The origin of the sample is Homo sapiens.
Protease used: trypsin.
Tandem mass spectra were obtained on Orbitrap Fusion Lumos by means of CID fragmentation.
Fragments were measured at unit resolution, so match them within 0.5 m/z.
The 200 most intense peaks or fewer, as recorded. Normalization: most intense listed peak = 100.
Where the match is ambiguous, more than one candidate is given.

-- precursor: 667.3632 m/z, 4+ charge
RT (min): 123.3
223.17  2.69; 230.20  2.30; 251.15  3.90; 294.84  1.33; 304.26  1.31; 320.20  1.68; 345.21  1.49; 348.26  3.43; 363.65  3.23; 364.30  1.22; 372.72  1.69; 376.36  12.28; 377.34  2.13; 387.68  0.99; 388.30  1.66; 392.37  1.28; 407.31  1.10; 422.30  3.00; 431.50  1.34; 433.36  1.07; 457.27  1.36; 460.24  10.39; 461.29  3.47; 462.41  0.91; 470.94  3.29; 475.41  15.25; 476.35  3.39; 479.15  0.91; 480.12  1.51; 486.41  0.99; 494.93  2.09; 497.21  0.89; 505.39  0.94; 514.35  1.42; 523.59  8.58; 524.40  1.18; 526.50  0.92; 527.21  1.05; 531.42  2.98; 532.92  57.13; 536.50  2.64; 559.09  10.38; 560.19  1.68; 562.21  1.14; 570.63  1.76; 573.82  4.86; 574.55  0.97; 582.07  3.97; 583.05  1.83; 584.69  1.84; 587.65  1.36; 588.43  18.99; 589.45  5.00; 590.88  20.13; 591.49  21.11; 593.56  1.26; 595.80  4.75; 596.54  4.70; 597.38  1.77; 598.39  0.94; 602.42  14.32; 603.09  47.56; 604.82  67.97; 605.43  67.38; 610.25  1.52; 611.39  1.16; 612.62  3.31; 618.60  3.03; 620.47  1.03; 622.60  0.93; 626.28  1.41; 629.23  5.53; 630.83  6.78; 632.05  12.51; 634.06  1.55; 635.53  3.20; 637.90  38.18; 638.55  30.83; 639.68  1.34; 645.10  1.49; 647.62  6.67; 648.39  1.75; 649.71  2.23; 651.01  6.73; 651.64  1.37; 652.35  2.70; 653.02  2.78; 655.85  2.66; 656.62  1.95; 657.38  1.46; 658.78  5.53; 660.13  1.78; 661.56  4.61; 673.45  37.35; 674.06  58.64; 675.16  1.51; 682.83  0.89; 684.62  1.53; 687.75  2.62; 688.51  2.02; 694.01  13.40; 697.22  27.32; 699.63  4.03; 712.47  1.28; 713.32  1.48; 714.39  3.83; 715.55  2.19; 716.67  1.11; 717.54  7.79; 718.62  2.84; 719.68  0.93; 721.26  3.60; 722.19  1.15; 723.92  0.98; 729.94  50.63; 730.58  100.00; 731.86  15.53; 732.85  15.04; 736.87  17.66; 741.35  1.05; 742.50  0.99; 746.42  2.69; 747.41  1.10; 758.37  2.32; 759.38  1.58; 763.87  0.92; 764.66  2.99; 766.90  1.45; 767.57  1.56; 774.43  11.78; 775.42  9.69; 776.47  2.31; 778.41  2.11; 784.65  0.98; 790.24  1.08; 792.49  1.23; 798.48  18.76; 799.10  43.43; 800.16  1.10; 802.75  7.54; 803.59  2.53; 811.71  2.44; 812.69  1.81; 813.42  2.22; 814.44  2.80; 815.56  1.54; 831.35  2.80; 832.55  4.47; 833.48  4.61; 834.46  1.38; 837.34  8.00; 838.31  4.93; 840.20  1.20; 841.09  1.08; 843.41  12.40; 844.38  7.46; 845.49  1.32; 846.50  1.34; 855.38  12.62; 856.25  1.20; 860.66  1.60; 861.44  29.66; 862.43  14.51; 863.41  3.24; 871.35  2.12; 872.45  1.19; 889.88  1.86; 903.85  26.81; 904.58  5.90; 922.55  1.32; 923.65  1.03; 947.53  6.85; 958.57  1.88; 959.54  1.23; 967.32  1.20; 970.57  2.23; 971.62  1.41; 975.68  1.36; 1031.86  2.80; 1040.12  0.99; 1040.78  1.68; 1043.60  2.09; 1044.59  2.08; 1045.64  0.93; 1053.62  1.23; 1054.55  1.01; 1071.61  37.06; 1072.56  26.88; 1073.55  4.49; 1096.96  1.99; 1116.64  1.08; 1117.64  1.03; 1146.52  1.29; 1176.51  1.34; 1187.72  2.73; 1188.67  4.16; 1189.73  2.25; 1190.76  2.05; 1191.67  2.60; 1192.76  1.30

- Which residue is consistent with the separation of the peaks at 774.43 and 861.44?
  Between the peaks lies a gap of 87.01, matching serine (S), for which the residue mass is 87.03.

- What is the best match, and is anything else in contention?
  (+229.16)-DDAGWSPLHIAASAGRDEIVK(+229.16) [confident]

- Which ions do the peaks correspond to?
    376.36 y1
  377.34 y1 isotope
  460.24 b2
  461.29 b2 isotope
  475.41 y2
  476.35 y2 isotope
  523.59 y7++
  531.42 b3
  532.92 y13+++
  559.09 y8++
  588.43 y3 or b4
  602.42 y9++
  603.09 y15+++
  604.82 b9++
  632.05 y16+++
  637.90 y10++
  673.45 y11++
  694.01 y17+++ or b18+++
  697.22 b11++
  717.54 y4
  718.62 y4 isotope
  729.94 y12++
  774.43 b5
  798.48 y13++
  832.55 y5
  843.41 b6-H2O
  844.38 b6-H2O isotope
  855.38 y14++
  861.44 b6
  862.43 b6 isotope
  903.85 y15++
  1071.61 b8
  1072.56 b8 isotope